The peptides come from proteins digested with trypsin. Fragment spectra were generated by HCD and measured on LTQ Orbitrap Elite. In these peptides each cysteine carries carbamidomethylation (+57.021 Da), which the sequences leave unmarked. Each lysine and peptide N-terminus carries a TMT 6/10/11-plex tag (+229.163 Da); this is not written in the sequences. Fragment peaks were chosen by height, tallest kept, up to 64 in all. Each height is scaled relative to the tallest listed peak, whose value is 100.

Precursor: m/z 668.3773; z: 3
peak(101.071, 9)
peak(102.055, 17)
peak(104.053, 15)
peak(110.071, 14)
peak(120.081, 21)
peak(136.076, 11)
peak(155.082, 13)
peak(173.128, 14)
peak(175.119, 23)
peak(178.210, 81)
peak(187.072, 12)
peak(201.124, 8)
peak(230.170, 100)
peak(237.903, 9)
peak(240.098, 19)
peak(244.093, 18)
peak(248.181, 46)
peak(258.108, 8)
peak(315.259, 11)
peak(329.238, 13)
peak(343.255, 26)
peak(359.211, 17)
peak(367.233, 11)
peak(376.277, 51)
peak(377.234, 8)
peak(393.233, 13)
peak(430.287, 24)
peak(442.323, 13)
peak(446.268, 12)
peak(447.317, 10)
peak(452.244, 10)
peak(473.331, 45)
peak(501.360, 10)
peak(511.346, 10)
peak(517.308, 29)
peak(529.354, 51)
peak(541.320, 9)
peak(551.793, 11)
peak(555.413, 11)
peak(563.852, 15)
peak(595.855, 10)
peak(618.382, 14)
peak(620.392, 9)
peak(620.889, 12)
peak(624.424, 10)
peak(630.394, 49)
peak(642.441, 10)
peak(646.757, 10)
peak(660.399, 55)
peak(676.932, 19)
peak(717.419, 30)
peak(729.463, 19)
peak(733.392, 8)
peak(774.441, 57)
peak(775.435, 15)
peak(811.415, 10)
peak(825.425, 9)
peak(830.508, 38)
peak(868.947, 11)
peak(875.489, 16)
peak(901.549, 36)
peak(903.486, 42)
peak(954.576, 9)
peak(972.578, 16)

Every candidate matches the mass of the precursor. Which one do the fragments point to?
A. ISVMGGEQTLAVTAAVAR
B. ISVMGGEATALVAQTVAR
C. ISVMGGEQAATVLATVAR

C, namely ISVMGGEQAATVLATVAR.

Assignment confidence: confident, 99%
Peak labels: {"imm Q": 101.071, "imm E": 102.055, "imm M": 104.053, "int. TV-CO": 173.128, "y1": 175.119, "int. GE": 187.072, "int. TV": 201.124, "cleaved tag": 230.170, "int. EQ-H2O": 240.098, "int. GGE": 244.093, "int. EQ": 258.108, "a1": 315.259, "b1": 343.255, "b2": 430.287, "y4": 446.268, "a3": 501.360, "b3-H2O": 511.346, "y5": 517.308, "b3": 529.354, "y6": 630.394, "b4": 660.399, "b5": 717.419, "y7": 729.463, "b6": 774.441, "y8": 830.508, "a7": 875.489, "y9": 901.549, "b7": 903.486, "y10-H2O": 954.576, "y10": 972.578}